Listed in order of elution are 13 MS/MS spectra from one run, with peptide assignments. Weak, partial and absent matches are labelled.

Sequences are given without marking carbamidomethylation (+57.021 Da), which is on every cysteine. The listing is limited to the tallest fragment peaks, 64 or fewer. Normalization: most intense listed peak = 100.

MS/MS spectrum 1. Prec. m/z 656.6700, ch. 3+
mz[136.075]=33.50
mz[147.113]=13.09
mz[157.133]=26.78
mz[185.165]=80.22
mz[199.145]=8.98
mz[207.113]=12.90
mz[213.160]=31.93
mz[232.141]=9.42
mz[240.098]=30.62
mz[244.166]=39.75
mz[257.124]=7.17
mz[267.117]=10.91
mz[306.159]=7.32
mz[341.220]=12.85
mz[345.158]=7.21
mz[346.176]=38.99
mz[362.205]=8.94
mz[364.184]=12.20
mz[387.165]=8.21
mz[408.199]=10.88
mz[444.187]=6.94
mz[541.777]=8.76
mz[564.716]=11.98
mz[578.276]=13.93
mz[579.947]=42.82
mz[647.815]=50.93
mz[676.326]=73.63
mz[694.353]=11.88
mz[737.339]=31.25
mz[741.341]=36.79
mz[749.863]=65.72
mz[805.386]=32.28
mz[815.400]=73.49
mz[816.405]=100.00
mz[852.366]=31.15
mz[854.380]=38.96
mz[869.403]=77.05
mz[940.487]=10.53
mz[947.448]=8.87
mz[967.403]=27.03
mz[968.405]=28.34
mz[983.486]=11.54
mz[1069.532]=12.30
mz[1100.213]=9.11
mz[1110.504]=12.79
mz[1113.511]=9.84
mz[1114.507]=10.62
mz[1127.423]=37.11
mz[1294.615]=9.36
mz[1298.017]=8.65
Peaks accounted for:
ion	m/z
y1+ +K	147.11
y3+ +SQ	362.21
y5+ +SE	578.28
y6+ +Y	741.34
y8+ +NK	983.49
y9++ +V	541.78
y11+ +PD	1294.62
y11++	647.82
y12++ +G	676.33
y13++ +F	749.86
b2+ +LV	213.16
b3+ +Q	341.22
y14-NH3++	805.39
y15-NH3++	869.40
a2+	185.17
int QQ	257.12
Y immonium	136.08
Possible sequences:
#1 LVQQFGPDVNKYSESQK at M+1 0.98

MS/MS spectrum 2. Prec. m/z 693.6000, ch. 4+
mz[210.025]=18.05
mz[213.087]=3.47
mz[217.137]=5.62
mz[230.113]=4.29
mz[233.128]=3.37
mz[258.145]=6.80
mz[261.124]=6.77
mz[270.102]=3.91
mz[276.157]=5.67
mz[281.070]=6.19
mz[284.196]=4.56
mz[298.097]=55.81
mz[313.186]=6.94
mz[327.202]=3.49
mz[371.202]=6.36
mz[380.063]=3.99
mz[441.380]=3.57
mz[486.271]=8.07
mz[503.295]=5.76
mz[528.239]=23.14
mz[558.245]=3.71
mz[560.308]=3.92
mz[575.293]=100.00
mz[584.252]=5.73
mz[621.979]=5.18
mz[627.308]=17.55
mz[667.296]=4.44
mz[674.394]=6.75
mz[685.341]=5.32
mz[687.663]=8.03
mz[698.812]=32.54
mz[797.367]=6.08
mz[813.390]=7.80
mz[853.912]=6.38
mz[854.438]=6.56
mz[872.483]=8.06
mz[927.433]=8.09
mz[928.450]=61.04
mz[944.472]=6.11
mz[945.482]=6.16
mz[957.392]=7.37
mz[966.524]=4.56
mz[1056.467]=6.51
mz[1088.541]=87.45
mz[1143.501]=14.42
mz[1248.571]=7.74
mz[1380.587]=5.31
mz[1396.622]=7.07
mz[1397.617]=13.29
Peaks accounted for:
ion	m/z
y2+ +EK	276.16
y4+ +HD	528.24
y5+ +V	627.31
y6+ +W	813.39
y7+ +N	927.43
y8+ +E	1056.47
y11+ +PDQ	1396.62
y11++	698.81
b4+	503.30
y2-H2O+	258.15
y9-NH3++	584.25
b4-NH3+	486.27
int PSK	313.19
int PYVTV	560.31
y11+ iso1	1397.62
Possible sequences:
#1 KVFQPSKPYVTVPDQENWVHDEK at M+1 0.90

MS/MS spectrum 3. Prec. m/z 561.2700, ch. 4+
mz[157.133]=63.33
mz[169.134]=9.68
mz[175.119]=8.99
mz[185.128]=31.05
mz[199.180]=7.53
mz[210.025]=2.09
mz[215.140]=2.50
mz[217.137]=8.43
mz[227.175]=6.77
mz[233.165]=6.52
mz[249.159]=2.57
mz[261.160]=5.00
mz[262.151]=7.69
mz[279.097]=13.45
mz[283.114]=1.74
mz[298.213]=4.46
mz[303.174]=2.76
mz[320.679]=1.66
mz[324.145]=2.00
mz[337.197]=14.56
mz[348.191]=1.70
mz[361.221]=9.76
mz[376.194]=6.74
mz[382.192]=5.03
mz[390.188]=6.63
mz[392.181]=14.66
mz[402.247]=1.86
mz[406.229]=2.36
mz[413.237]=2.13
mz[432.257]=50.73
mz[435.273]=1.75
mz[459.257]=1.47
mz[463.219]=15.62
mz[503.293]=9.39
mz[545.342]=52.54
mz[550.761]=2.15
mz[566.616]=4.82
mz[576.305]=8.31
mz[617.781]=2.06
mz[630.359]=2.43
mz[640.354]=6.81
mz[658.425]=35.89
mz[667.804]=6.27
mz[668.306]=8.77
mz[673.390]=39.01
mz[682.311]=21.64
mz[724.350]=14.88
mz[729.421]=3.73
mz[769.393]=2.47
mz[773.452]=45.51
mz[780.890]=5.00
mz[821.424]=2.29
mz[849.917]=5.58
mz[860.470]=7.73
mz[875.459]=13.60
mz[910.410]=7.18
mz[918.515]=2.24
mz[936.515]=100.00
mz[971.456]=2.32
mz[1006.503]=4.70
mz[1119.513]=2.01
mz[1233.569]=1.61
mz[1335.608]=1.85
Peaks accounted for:
ion	m/z
y1+ +R	175.12
y2+ +Q	303.17
y3+ +V	402.25
y4+ +T	503.29
y5+ +H	640.35
y5++	320.68
y6+ +E	769.39
y8+ +SD	971.46
y10+ +DF	1233.57
y11++ +T	667.80
y12++ +I	724.35
y13++ +L	780.89
y14+++ +H	566.62
b7+	682.31
y6-H2O++	376.19
y9-H2O++	550.76
y11++ iso1	668.31
Possible sequences:
#1 AGGN[Deamidated]IMHLITDFSDEHTVQR 0.80
#2 AGGNIMHLITDFSDEHTVQR at M+1 0.10

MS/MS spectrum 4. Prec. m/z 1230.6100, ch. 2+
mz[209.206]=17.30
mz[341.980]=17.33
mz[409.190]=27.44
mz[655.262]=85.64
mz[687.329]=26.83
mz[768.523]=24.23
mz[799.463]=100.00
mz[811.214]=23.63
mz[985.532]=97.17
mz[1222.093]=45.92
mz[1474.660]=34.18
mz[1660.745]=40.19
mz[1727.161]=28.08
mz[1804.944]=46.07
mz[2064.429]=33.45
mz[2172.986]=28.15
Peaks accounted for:
ion	m/z
y7+	799.46
y9+ +AD	985.53
y16+	1804.94
b3+ +HRD	409.19
b5+ +MD	655.26
b12+	1474.66
b14+ +AD	1660.75
Possible sequences:
#1 HRDMDYAFLPIDADSIPEVVR at M+1 0.60

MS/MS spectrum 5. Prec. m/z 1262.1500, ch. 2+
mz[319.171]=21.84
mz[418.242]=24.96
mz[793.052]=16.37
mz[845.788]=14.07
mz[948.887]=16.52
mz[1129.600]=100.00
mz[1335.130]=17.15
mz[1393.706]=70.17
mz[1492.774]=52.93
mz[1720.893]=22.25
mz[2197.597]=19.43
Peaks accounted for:
ion	m/z
y3+ +SGR	319.17
y4+ +V	418.24
y14+	1492.77
y16+ +DI	1720.89
b11+	1129.60
b13+ +TY	1393.71
Possible sequences:
#1 IAAPTSNFDIVTYGNNDVLVVSGR at M+1 0.85
#2 IAAPTSN[Deamidated]FDIVTYGNNDVLVVSGR 0.05

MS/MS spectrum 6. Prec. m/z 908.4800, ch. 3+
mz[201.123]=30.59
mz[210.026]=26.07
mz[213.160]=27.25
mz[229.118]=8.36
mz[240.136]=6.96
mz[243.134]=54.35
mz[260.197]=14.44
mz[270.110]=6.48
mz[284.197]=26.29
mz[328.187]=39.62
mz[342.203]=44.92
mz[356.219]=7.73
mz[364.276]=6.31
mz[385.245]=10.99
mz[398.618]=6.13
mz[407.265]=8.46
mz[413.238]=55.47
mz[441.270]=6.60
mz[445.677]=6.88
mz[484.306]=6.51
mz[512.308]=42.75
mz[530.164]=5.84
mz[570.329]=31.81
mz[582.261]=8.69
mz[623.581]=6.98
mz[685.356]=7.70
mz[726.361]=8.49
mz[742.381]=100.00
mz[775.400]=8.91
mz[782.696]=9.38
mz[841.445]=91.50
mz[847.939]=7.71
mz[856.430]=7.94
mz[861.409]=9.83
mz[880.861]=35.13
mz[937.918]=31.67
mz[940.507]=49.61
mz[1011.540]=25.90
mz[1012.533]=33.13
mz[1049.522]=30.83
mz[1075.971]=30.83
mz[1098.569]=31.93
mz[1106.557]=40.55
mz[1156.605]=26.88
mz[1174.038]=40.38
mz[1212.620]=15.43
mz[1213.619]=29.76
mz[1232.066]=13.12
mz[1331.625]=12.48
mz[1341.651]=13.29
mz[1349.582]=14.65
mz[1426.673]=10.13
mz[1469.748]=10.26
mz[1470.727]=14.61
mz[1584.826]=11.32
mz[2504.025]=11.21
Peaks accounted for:
ion	m/z
y2+ +LK	260.20
y3+ +F	407.27
y4+ +Y	570.33
y5+ +D	685.36
y6+ +G	742.38
y7+ +V	841.45
y8+ +V	940.51
y9+ +A	1011.54
y10+ +S	1098.57
y11+ +N	1212.62
y12+ +E	1341.65
y13+ +Q	1469.75
y18++	1049.52
b3+ +AVL	284.20
b4+ +E	413.24
b5+ +V	512.31
b9+	1012.53
b15++	856.43
y13-H2O++	726.36
b15-NH3++	847.94
a4+	385.25
int EV-CO	201.12
int VL	213.16
int EV	229.12
int LE	243.13
int VLE	342.20
int VLEV	441.27
y11+ iso1	1213.62
Possible sequences:
#1 AVLEVIEEEKLQENSAVVGDYFLK at M+1 0.90
#2 AVLEVIEEEKLQ[Deamidated]ENSAVVGDYFLK 0.05

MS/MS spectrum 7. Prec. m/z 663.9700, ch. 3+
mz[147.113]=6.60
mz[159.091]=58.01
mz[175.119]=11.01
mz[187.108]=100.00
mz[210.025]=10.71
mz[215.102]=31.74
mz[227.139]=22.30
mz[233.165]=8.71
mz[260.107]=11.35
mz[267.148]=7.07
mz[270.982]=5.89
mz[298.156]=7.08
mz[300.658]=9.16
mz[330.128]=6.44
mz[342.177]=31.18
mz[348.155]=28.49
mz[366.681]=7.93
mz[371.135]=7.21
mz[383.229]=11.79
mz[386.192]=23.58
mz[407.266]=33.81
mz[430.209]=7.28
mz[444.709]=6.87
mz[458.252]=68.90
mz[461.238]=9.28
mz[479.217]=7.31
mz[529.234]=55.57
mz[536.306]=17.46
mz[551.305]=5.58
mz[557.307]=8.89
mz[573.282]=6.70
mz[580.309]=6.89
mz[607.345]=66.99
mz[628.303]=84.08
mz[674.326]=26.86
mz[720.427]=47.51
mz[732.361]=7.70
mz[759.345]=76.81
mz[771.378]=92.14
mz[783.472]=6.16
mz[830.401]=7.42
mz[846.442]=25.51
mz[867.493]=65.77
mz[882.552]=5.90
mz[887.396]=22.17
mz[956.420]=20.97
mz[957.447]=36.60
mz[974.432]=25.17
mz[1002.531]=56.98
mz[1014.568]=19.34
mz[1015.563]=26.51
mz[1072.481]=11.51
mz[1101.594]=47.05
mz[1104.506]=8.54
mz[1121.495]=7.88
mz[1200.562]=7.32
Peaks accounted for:
ion	m/z
y1+ +R	175.12
y3+ +WP	458.25
y4+ +D	573.28
y5+ +T	674.33
y6+ +P	771.38
y6++	386.19
y7+ +W	957.45
y8+ +D	1072.48
y9+ +K	1200.56
y12++ +SWW	830.40
b2+ +DV	215.10
b3+ +D	330.13
a2+	187.11
int WKD	430.21
W immonium	159.09
Possible sequences:
#1 DVDSWWKDWPTDWPR at M+1 0.99

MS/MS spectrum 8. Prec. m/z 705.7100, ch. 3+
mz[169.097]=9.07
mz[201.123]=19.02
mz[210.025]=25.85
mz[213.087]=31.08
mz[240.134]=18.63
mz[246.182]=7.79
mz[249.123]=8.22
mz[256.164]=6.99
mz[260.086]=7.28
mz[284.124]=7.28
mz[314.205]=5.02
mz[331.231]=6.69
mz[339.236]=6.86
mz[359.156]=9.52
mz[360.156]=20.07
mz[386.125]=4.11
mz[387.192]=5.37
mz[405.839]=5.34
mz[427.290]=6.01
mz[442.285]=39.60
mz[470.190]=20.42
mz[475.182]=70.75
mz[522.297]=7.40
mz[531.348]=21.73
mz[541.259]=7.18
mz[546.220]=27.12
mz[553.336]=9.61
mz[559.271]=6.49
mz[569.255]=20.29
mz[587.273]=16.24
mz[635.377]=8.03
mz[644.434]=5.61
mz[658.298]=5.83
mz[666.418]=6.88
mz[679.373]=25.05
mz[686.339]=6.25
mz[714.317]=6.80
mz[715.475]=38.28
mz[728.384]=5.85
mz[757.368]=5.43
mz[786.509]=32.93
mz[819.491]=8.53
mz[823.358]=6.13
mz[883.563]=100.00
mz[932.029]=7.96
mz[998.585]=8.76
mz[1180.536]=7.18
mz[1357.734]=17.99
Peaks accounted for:
ion	m/z
y3+ +LAK	331.23
y5+ +SL	531.35
y6+ +L	644.43
y7+ +A	715.48
y8+ +A	786.51
y9+ +P	883.56
y9++	442.29
y10+ +D	998.59
y13+ +PDF	1357.73
y13++	679.37
b6+	587.27
b7+ +V	686.34
b8+ +A	757.37
y3-NH3+	314.21
y4-NH3+	427.29
b5-H2O+	470.19
b6-H2O+	569.26
a2+	201.12
a6+	559.27
int AP	169.10
int PD	213.09
int PAA	240.13
int GVV	256.16
int SDG	260.09
int APD	284.12
int VSDG	359.16
int PDF	360.16
int PDFD	475.18
int PAALSL	553.34
Possible sequences:
#1 EVSDGVVAPDFDPAALSLLAK at M+1 0.99

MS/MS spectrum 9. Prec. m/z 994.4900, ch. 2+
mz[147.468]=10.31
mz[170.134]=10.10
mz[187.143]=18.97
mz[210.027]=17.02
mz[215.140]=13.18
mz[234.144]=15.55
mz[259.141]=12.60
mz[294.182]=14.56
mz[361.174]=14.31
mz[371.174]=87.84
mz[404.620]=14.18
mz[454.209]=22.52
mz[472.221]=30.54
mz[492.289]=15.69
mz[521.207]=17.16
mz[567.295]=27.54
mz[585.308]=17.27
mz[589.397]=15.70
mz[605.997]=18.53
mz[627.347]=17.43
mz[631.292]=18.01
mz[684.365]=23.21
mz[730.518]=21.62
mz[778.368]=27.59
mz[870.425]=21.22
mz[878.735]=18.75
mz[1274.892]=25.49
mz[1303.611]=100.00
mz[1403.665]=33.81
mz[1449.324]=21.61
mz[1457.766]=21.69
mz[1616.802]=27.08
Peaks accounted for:
ion	m/z
y2+ +SK	234.14
y10+	1303.61
y13+ +TIV	1616.80
b3+ +CPI	371.17
b4+ +T	472.22
b5+ +I	585.31
b6+ +V	684.37
b4-H2O+	454.21
b5-H2O+	567.30
int IT-CO	187.14
int IT	215.14
Possible sequences:
#1 CPITIVPWEAFYFESK at M+1 0.90

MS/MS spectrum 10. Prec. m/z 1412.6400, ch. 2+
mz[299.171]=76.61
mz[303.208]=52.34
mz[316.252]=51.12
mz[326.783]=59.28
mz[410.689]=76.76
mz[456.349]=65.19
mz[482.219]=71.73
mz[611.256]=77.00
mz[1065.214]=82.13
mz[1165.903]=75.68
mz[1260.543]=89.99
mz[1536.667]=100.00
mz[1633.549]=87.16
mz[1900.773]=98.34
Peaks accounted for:
ion	m/z
y3+ +CFR	482.22
y4+ +E	611.26
y9+	1260.54
y11+ +FE	1536.67
b3+ +VQA	299.17
Possible sequences:
#1 VQAASPIQETDFFENLYQMECFR at M+1 0.55

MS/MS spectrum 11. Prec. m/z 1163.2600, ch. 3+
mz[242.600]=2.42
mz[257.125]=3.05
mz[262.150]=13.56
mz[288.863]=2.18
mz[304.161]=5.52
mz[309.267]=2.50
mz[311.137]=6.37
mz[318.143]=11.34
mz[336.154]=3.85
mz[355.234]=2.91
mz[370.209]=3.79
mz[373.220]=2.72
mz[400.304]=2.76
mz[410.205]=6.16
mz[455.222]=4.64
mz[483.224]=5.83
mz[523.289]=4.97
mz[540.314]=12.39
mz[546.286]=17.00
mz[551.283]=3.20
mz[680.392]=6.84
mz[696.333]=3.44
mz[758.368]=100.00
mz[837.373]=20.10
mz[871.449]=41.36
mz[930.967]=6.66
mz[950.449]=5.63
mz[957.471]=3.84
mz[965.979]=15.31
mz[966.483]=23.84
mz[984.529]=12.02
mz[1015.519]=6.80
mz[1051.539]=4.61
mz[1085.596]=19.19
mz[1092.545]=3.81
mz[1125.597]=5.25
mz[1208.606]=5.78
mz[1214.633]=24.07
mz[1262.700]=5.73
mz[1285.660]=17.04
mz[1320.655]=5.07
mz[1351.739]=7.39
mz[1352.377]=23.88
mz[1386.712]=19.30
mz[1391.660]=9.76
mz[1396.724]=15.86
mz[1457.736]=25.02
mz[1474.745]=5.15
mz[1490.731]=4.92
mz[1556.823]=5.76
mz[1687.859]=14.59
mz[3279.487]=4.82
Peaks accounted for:
ion	m/z
y2+ +ER	304.16
y4+ +LE	546.29
y6+ +PD	758.37
y7+ +I	871.45
y8+ +L	984.53
y9+ +T	1085.60
y10+ +E	1214.63
y11+ +A	1285.66
y12+ +T	1386.71
y13+ +A	1457.74
y14+ +V	1556.82
y27++	1474.75
b4+	355.23
b6+ +NA	540.31
b15+	1490.73
b18++ +LEQ	930.97
b19++ +A	966.48
b21++ +VA	1051.54
b6-NH3+	523.29
b19-H2O++	957.47
int ANA	257.13
int IANA	370.21
Possible sequences:
#1 AVIANAPSSDAHVQQ[Deamidated]LEQAVATAETLIPDLEER 0.45
#2 AVIANAPSSDAHVQ[Deamidated]QLEQAVATAETLIPDLEER 0.40

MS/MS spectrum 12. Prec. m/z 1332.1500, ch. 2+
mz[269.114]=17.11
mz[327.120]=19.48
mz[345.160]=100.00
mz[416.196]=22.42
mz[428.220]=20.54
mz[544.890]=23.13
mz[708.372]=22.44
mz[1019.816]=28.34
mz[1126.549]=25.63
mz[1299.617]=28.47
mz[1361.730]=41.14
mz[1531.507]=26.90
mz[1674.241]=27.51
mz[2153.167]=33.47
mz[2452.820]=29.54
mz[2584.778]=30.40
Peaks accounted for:
ion	m/z
y6+	708.37
y12+	1361.73
b3+ +CAL	345.16
b4+ +A	416.20
Possible sequences:
#1 CALAVFSM[Oxidation]GSGGFGPSWILGDTFIR at M+1 0.60

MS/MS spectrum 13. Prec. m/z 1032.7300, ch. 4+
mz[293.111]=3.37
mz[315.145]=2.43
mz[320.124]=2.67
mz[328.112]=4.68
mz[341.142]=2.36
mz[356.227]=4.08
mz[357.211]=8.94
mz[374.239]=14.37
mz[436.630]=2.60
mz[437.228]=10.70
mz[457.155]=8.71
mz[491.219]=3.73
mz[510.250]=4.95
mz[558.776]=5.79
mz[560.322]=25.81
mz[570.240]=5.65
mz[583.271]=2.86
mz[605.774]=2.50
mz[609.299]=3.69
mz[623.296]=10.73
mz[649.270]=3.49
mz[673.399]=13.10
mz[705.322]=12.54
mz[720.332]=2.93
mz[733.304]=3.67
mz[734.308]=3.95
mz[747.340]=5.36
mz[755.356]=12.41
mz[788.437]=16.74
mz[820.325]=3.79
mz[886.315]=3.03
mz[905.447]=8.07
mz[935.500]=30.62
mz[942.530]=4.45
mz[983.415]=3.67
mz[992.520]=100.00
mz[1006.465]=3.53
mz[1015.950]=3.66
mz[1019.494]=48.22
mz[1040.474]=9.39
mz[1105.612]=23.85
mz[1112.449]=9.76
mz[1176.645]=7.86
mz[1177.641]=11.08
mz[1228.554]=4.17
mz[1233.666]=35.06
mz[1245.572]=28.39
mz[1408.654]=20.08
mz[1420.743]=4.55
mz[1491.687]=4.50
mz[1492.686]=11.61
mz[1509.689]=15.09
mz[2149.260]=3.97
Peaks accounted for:
ion	m/z
y3+ +QVK	374.24
y4+ +W	560.32
y5+ +L	673.40
y6+ +D	788.44
y7+ +F	935.50
y8+ +G	992.52
y9+ +I	1105.61
y10+ +A	1176.65
y11+ +G	1233.67
b3+ +WIH	437.23
b7+	905.45
b8+ +N	1019.49
b8++	510.25
b9++ +P	558.78
b10+ +E	1245.57
b10++	623.30
b11+ +Y	1408.65
b12+ +T	1509.69
b12++	755.36
b16++	983.42
y3-H2O+	356.23
y3-NH3+	357.21
b10-NH3+	1228.55
b12-H2O+	1491.69
b12-NH3+	1492.69
int EY	293.11
int WQ	315.15
int GFD	320.12
int PDD	328.11
int ENP	341.14
int PDDE	457.16
int PDDEL	570.24
int PEIEN	583.27
int PDDELY	733.30
int PDDELY iso1	734.31
y10+ iso1	1177.64
Possible sequences:
#1 WIHPEIENPEYTPDDELYSYESWGAIGFDLWQVK at M+1 0.99

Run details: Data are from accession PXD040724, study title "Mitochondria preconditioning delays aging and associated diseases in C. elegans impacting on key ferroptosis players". The specimen is from Caenorhabditis elegans. The study asks whether mild iron depletion, through frataxin silencing or the iron chelator bipyridine, protects C. elegans against hypoxia-, age- and proteotoxicity-induced neuromuscular decline, possibly by counteracting ferroptosis. Proteomics of worm lysates was used to examine the mechanism. Conditions of this sample: material: whole worms; extract: tryptic digest of worm lysate. The protease used was trypsin. The instrument was Q Exactive.